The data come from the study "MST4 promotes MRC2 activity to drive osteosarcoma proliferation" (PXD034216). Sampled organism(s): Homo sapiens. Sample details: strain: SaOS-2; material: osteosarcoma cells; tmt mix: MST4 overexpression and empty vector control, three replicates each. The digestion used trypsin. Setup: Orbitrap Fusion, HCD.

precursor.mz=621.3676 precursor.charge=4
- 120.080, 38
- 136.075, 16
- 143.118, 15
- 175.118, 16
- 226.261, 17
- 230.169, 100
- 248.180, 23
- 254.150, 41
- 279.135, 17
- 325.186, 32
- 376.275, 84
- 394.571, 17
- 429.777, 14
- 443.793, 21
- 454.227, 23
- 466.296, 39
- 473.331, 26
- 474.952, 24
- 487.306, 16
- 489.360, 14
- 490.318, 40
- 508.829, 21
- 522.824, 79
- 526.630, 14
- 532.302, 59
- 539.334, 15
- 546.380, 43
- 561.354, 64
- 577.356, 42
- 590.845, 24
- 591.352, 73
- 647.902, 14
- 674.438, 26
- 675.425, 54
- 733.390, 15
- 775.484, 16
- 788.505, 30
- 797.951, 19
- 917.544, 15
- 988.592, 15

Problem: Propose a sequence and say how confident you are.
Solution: [TMT6plex]-AK[TMT6plex]LDSAHLQGDLTLANK[TMT6plex]
Confidence: secure

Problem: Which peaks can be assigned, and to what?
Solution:
| m/z | ion |
|---|---|
| 230.169 | cleaved tag |
| 376.275 | y1 |
| 394.571 | b7+++ |
| 443.793 | b4++ |
| 474.952 | b9+++ |
| 487.306 | b5++ |
| 490.318 | y2 |
| 522.824 | b6++ |
| 532.302 | b11+++ |
| 561.354 | y3 |
| 591.352 | b7++ |
| 647.902 | b8++ |
| 674.438 | y4 |
| 775.484 | y5 |
| 797.951 | b11++ |

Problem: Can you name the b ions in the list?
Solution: b4, b5, b6, b7, b8, b9 and b11.